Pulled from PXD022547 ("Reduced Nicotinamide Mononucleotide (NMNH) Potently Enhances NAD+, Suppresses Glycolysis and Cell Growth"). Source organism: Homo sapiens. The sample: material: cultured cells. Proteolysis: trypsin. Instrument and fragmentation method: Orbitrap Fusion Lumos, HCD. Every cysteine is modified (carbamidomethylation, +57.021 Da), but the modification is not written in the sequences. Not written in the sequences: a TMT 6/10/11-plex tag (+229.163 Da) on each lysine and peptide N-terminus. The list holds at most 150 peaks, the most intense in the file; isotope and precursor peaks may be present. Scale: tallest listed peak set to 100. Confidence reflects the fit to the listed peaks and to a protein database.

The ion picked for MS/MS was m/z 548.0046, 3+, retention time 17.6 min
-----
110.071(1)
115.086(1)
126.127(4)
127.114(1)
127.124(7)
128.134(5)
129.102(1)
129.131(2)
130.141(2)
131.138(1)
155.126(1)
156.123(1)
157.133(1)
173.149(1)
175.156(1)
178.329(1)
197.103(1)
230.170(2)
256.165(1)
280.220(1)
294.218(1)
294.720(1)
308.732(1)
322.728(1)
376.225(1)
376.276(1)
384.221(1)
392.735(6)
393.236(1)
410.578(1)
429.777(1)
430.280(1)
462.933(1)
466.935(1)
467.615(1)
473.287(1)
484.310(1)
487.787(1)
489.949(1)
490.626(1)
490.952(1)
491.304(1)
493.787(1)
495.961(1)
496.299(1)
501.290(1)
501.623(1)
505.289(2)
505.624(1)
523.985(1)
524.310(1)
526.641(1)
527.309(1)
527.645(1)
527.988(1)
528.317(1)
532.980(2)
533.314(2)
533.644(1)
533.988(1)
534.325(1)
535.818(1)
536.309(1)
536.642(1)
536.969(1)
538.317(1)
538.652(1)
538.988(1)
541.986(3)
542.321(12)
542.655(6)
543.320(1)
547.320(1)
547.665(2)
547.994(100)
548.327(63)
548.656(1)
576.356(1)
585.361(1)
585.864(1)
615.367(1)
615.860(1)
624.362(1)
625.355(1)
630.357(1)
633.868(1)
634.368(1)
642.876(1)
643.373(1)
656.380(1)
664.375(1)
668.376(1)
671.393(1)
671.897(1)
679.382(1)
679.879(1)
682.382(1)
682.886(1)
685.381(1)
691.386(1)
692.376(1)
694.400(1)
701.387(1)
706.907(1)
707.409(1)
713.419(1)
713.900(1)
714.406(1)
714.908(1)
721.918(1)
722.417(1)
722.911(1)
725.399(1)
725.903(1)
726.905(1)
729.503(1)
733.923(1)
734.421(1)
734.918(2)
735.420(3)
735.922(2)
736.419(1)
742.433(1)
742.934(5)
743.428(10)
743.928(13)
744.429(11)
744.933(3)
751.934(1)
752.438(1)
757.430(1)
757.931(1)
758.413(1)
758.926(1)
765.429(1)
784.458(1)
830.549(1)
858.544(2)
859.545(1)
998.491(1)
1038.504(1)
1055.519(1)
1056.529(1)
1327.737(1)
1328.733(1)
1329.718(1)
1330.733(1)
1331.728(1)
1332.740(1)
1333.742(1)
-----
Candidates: {"AKAEHRDK": "high, 95%"}
Mods: only the fixed ones | Precursor mass error: -0.7 ppm | Explained intensity: 12% | Bond coverage: 4 of 7 | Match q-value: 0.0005 | Species: Homo sapiens | Observed mass: 1640.992 Da | Stretches of unproven order: A1-A3, H5-R6
Fragment matches: 110.071 -> immonium H | 126.127 -> reporter | 127.124 -> reporter | 128.134 -> reporter | 129.131 -> reporter | 130.141 -> reporter | 131.138 -> reporter | 230.170 -> tag ion | 376.276 -> y1 | 384.221 -> y4-NH3++ | 392.735 -> y4++ | 393.236 -> y4++ isotope | 429.777 -> b4++ | 430.280 -> b4++ isotope | 473.287 -> y2-H2O | 491.304 -> y2 | 576.356 -> b6++ | 625.355 -> b7-NH3++ | 633.868 -> b7++ | 634.368 -> b7++ isotope | 729.503 -> b3 | 784.458 -> y4 | 830.549 -> a4 | 858.544 -> b4 | 859.545 -> b4 isotope